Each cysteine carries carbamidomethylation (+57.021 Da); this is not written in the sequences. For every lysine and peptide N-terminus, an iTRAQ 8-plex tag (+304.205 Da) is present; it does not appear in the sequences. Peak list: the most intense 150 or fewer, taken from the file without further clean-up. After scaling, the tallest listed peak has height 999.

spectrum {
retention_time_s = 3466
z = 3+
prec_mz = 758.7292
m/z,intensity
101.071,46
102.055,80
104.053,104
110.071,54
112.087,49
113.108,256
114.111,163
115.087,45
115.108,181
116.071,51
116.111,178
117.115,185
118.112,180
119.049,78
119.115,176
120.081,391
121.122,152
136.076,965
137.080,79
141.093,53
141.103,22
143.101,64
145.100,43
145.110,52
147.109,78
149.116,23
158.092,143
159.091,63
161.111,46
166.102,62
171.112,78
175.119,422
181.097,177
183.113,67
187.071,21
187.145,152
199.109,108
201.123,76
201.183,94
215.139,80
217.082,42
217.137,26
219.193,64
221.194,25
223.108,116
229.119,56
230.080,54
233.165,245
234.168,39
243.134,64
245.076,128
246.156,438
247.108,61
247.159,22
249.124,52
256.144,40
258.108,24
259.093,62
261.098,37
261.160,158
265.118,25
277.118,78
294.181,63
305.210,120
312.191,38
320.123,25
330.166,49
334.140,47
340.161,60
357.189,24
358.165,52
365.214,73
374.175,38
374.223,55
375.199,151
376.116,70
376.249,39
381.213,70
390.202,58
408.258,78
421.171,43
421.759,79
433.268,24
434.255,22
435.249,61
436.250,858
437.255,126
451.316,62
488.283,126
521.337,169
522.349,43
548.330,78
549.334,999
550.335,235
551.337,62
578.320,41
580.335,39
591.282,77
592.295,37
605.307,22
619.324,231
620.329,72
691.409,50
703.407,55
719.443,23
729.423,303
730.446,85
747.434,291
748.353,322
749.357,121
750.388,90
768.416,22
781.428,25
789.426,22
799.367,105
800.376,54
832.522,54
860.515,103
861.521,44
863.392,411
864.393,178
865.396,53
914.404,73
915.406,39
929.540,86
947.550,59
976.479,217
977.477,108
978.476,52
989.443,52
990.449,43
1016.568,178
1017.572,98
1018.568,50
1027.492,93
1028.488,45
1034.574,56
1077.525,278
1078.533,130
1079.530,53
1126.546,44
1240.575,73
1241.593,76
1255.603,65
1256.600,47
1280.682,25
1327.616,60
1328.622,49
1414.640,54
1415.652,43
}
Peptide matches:
1. MLPTLSSYTLDEMLEAR 99%
Precursor mass error: +3.0 ppm
Explained intensity: 73%
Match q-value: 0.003
Observed mass: 2273.166 Da
Peptide ends: one end was not made by the enzyme
Order taken from the database: P3-T4
Interpreted peaks:
102.055 immonium E
104.053 immonium M
112.087 immonium R-NH3
113.108 reporter ion
114.111 reporter ion
115.108 reporter ion
116.111 reporter ion
117.115 reporter ion
118.112 reporter ion
119.115 reporter ion
121.122 reporter ion
136.076 immonium Y
137.080 immonium Y 13C
158.092 y1-NH3
171.112 internal PT-CO
175.119 y1
181.097 internal PT-H2O
183.113 internal LS-H2O
187.145 internal TL-CO
199.109 internal PT
201.123 internal LS
215.139 internal TL
217.082 internal DE-CO
229.119 internal LD
243.134 internal LE
245.076 internal DE
246.156 y2
247.108 internal YT-H2O
247.159 y2 13C
265.118 internal YT
294.181 internal LPT-H2O
305.210 intact tag
312.191 internal LPT
330.166 internal TLD
357.189 y3-H2O
358.165 y3-NH3
374.175 internal EML
375.199 y3
376.116 internal DEM
408.258 a1
436.250 b1
437.255 b1 13C
488.283 y4
521.337 a2
549.334 b2
550.335 b2 13C
551.337 b2 13C2
619.324 y5
620.329 y5 13C
719.443 a4
729.423 b4-H2O
747.434 b4
748.353 y6
749.357 y6 13C
832.522 a5
860.515 b5
861.521 b5 13C
863.392 y7
864.393 y7 13C
865.396 y7 13C2
929.540 b6-H2O
947.550 b6
976.479 y8
977.477 y8 13C
978.476 y8 13C2
1016.568 b7-H2O
1017.572 b7-H2O 13C
1018.568 b7-H2O 13C2
1034.574 b7
1077.525 y9
1078.533 y9 13C
1079.530 y9 13C2
1240.575 y10
1280.682 b9-H2O
1327.616 y11
1328.622 y11 13C
1414.640 y12
1415.652 y12 13C

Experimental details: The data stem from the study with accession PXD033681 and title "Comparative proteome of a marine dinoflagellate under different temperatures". The specimen is from Prorocentrum donghaiense. The sample: material: cells; medium: K medium in filtered seawater (30 psu); itraq mix: 19, 22, 25 and 28 °C, two biological replicates each. Protein cleavage by trypsin. Spectra were acquired by HCD fragmentation; the instrument was Q Exactive.